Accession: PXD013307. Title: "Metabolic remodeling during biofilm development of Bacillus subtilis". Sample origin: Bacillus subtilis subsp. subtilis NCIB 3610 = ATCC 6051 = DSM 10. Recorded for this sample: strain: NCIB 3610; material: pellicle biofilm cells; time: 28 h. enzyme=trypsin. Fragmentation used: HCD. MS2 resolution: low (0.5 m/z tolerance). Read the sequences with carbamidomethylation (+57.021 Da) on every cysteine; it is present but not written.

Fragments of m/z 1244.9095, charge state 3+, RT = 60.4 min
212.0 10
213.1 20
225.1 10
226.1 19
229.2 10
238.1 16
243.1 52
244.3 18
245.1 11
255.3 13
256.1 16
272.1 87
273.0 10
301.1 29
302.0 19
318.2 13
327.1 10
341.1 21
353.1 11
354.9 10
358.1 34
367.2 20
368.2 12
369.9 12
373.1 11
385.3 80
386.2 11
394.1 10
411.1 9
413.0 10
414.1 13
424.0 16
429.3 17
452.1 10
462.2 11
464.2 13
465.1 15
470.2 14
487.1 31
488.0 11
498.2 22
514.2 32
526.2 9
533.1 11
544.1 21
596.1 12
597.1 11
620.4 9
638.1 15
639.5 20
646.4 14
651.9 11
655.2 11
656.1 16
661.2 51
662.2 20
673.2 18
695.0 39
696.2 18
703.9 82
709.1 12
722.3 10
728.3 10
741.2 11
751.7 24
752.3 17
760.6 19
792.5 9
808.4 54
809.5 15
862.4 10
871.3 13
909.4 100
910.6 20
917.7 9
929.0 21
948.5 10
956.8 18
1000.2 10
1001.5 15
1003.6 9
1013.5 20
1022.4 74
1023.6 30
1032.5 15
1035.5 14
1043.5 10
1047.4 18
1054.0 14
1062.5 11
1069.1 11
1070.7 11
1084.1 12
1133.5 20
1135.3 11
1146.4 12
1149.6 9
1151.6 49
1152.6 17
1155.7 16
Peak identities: 272.1 = y2; 385.3 = y3; 514.2 = y4; 661.2 = y5; 808.4 = y6; 909.4 = y7; 1022.4 = y8; 703.9 = y12++; 301.1 = b3; 429.3 = b4; 544.1 = b5; 673.2 = b6; 411.1 = b4-H2O; 655.2 = b6-H2O or y11++; 871.3 = b8 or b14++; 1151.6 = y9 or y20++; 386.2 = y3 iso1; 662.2 = y5 iso1; 809.5 = y6 iso1; 1023.6 = y8 iso1
Top hit: SVNQDEPTM[Oxidation]YHLFYGDEVANPGTELTFFEIPR [99%]
Chemical formula: C168H242N40O55S | Calculated monoisotopic mass: 3731.7090 Da | Bond coverage: 12 of 31 | From protein: Putative ring-cleaving dioxygenase MhqA (mhqA, O34689) | Location: 35-66 | Observed mass: 3731.707 Da